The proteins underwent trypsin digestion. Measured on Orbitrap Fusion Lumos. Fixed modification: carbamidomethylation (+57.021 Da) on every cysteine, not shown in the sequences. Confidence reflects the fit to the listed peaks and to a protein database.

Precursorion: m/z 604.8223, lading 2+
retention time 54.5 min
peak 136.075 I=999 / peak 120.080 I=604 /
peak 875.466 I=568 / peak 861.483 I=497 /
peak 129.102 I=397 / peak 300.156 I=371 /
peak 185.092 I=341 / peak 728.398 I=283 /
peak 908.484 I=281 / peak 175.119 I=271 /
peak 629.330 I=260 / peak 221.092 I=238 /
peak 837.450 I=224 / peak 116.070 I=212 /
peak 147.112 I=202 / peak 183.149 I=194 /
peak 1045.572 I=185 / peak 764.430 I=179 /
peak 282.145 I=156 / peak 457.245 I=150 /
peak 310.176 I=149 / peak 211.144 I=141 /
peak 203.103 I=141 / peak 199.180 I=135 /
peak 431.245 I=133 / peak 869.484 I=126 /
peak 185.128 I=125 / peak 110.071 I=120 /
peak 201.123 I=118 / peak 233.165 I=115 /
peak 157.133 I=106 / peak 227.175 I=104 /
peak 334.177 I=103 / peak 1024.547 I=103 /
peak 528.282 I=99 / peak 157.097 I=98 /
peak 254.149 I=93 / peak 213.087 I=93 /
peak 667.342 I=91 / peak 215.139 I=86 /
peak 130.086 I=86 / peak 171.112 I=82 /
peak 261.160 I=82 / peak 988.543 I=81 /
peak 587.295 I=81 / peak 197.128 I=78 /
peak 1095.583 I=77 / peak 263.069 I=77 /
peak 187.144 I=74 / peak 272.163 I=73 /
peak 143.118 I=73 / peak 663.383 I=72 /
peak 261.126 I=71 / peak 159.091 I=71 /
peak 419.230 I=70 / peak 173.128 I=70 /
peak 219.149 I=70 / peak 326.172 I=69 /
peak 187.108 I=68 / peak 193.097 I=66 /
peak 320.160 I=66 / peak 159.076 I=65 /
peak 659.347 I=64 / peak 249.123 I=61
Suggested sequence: YGIFVTAFYK
Match confidence: 99%
PTMs: none | Elemental formula: C62H85N11O14 | Matched intensity: 45% | Measured neutral mass: 1207.630 Da | Stretches of unproven order: none
Peak annotations:
peak 136.075 I=999 <immonium Y> / peak 120.080 I=604 <immonium F> /
peak 875.466 I=568 <y7> / peak 861.483 I=497 <unassigned> /
peak 129.102 I=397 <y1-H2O> / peak 300.156 I=371 <unassigned> /
peak 185.092 I=341 <unassigned> / peak 728.398 I=283 <y6> /
peak 908.484 I=281 <unassigned> / peak 175.119 I=271 <unassigned> /
peak 629.330 I=260 <y5> / peak 221.092 I=238 <b2> /
peak 837.450 I=224 <unassigned> / peak 116.070 I=212 <unassigned> /
peak 147.112 I=202 <y1> / peak 183.149 I=194 <unassigned> /
peak 1045.572 I=185 <y9> / peak 764.430 I=179 <unassigned> /
peak 282.145 I=156 <unassigned> / peak 457.245 I=150 <y3> /
peak 310.176 I=149 <y2> / peak 211.144 I=141 <unassigned> /
peak 203.103 I=141 <unassigned> / peak 199.180 I=135 <unassigned> /
peak 431.245 I=133 <unassigned> / peak 869.484 I=126 <unassigned> /
peak 185.128 I=125 <unassigned> / peak 110.071 I=120 <unassigned> /
peak 201.123 I=118 <unassigned> / peak 233.165 I=115 <unassigned> /
peak 157.133 I=106 <unassigned> / peak 227.175 I=104 <unassigned> /
peak 334.177 I=103 <b3> / peak 1024.547 I=103 <unassigned> /
peak 528.282 I=99 <y4> / peak 157.097 I=98 <unassigned> /
peak 254.149 I=93 <VTA-H2O internal> / peak 213.087 I=93 <unassigned> /
peak 667.342 I=91 <unassigned> / peak 215.139 I=86 <unassigned> /
peak 130.086 I=86 <y1-NH3> / peak 171.112 I=82 <unassigned> /
peak 261.160 I=82 <unassigned> / peak 988.543 I=81 <y8> /
peak 587.295 I=81 <unassigned> / peak 197.128 I=78 <unassigned> /
peak 1095.583 I=77 <unassigned> / peak 263.069 I=77 <unassigned> /
peak 187.144 I=74 <unassigned> / peak 272.163 I=73 <VTA internal> /
peak 143.118 I=73 <unassigned> / peak 663.383 I=72 <unassigned> /
peak 261.126 I=71 <unassigned> / peak 159.091 I=71 <unassigned> /
peak 419.230 I=70 <FVTA internal> / peak 173.128 I=70 <unassigned> /
peak 219.149 I=70 <unassigned> / peak 326.172 I=69 <unassigned> /
peak 187.108 I=68 <unassigned> / peak 193.097 I=66 <a2> /
peak 320.160 I=66 <TAF internal> / peak 159.076 I=65 <unassigned> /
peak 659.347 I=64 <unassigned> / peak 249.123 I=61 <unassigned>